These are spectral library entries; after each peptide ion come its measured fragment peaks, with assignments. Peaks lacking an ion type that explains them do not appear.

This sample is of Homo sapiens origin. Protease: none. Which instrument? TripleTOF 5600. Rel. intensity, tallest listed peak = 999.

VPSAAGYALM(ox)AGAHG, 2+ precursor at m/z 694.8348
-----
136.0760[301] <imm(Y)>
256.1260[565] <PSA internal>
266.1480[378] <b3-H2O>
284.1570[507] <b3>
292.1310[318] <AGY internal>
327.1690[322] <PSAA internal>
347.1370[515] <M(ox)AGA internal>
495.2310[271] <y6-CH4SO>
613.3030[424] <y14-CH4SO++>
645.3010[713] <y14++>
662.8350[437] <precursor-CH4SO++>
672.3160[575] <y7>
679.3500[439] <y8-CH4SO>
717.3690[291] <b8>
743.3520[881] <y8>
899.4300[692] <y10-CH4SO>
963.4180[548] <y10>
970.4860[706] <y11-CH4SO>
1034.4830[638] <y11>
1105.5260[488] <b12>
1192.5710[999] <y13>
-----
Chance of being right: 98%

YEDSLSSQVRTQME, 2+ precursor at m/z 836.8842
-----
136.0780[379] <imm(Y)>
265.1110[403] <a2>
293.1080[260] <b2>
408.1460[232] <b3>
477.1610[141] <b4-H2O>
664.3140[221] <y5>
763.3990[266] <y6>
891.4480[163] <y7>
978.4760[280] <y8>
1065.4919[999] <y9>
1161.5129[177] <y10-NH3>
1165.5031[177] <b10>
1265.6090[244] <y11>
1380.6490[321] <y12>
-----
Chance of being right: 99%